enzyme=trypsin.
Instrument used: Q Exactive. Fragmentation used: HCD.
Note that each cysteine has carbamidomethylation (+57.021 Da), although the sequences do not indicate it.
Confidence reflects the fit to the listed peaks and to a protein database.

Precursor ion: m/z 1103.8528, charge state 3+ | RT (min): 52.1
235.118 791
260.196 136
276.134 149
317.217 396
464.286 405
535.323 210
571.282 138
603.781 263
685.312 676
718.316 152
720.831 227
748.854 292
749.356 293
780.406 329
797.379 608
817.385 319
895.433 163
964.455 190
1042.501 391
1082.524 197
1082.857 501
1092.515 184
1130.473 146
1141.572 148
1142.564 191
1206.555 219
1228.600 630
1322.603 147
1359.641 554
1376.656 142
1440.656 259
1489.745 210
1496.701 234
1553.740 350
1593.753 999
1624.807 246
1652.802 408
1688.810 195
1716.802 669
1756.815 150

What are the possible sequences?
DRDIAM(+15.99)VFQNYALYPHMSVFDNMAFGLK (secure)

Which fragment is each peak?
235.12 -> int. PH, 260.20 -> y2, 276.13 -> int. FQ, 317.22 -> y3, 464.29 -> y4, 535.32 -> y5, 571.28 -> b5, 603.78 -> b10²⁺, 685.31 -> b11²⁺, 718.32 -> b6, 720.83 -> b12²⁺, 748.85 -> y13²⁺, 749.36 -> y13²⁺+i, 780.41 -> y7, 797.38 -> y14²⁺, 817.39 -> b7, 895.43 -> y8, 964.46 -> b8, 1042.50 -> y9, 1082.52 -> precursor-CH4SO³⁺, 1082.86 -> precursor-CH4SO³⁺+i, 1092.52 -> b9, 1141.57 -> y10, 1142.56 -> b10-CH4SO, 1206.56 -> b10, 1228.60 -> y11, 1322.60 -> b22²⁺, 1359.64 -> y12, 1376.66 -> b12-CH4SO, 1440.66 -> b12, 1489.75 -> b13-CH4SO, 1496.70 -> y13, 1553.74 -> b13, 1593.75 -> y14, 1652.80 -> b14-CH4SO, 1688.81 -> a14, 1716.80 -> b14, 1756.82 -> y15